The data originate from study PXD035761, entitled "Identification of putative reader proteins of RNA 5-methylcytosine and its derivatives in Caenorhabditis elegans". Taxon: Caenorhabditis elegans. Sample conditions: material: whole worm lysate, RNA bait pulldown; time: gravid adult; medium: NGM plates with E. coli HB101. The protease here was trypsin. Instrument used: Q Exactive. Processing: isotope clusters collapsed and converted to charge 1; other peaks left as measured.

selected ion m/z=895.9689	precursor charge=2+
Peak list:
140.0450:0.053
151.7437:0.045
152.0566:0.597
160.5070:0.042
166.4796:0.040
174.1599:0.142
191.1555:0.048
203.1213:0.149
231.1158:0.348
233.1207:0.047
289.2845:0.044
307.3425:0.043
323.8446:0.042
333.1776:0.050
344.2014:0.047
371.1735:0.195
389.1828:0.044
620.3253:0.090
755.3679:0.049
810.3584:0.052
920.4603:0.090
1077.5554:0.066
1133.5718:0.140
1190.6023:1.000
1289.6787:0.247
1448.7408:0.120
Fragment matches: 333.1776: y3 +ADK; 620.3253: y6 +SSL; 920.4603: y9 +SNV; 1133.5718: y12 +GGV; 1190.6023: y13 +G; 1289.6787: y14 +V; 231.1158: b2 +MV; 344.2014: b3 +L; 203.1213: a2
Sequences that fit: {"MVLSAVGGGVSNVSSLADK": "90%"}
Modified residues: none | Calculated monoisotopic mass: 1789.9244 Da | Error: -0.6 ppm | Backbone bonds with an ion: 8 of 18 | Protein: Cytochrome b-c1 complex subunit 1, mitochondrial (ucr-1, P98080) | Position in protein: 219-237 | Precursor neutral mass: 1789.923 Da | Order not fixed by the main ion series: M1-V2, S4-A5, G8-V10, S11-V13, S14-L16, A17-K19